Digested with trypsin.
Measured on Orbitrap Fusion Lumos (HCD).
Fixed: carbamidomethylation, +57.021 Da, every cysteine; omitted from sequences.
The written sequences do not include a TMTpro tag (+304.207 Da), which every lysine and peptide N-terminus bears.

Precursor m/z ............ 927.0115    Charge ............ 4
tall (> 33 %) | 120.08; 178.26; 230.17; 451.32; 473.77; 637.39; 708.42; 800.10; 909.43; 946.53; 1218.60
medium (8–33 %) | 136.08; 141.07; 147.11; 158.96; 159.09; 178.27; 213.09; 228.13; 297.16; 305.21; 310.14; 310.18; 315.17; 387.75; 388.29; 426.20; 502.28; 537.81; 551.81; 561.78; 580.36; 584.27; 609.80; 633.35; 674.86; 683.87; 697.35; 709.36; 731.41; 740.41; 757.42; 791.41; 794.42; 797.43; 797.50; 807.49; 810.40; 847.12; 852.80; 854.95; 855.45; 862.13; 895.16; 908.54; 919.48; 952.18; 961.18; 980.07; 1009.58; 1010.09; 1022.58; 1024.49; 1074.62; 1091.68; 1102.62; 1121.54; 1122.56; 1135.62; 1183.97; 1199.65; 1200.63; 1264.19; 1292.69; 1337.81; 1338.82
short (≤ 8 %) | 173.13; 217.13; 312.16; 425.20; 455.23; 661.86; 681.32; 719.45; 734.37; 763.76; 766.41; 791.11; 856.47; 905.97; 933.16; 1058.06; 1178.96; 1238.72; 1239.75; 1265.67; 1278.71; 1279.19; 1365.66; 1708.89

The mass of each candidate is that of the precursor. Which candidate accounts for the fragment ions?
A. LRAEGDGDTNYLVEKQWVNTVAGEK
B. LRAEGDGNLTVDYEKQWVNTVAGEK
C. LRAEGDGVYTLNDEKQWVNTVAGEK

The answer is C, LRAEGDGVYTLNDEKQWVNTVAGEK.

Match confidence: firm
What each peak is:
  708.42 y4
  637.39 y3
  451.32 y1
  473.77 b6++
  946.53 b6
  800.10 b16+++
  1022.58 y7
  136.08 immonium Y
  855.45 b13++ 13C
  683.87 b10++
  305.21 cleaved tag
  674.86 b10-H2O++
  633.35 b9++
  1135.62 b15++
  807.49 y5
  1199.65 b16++
  854.95 b13++
  159.09 immonium W
  757.42 b15+++
  551.81 b8++
  908.54 y6
  580.36 y2
  315.17 internal VNT
  1102.62 b8
  1074.62 a8
  919.48 b14++
  297.16 internal VNT-H2O
  731.41 b11-H2O++
  740.41 b11++
  228.13 internal LN
  502.28 b7++
  895.16 b18+++
  862.13 b17+++
  1292.69 b17++
  387.75 b4++
  797.43 b12++
  933.16 b19+++
  1265.67 b9
  1708.89 b13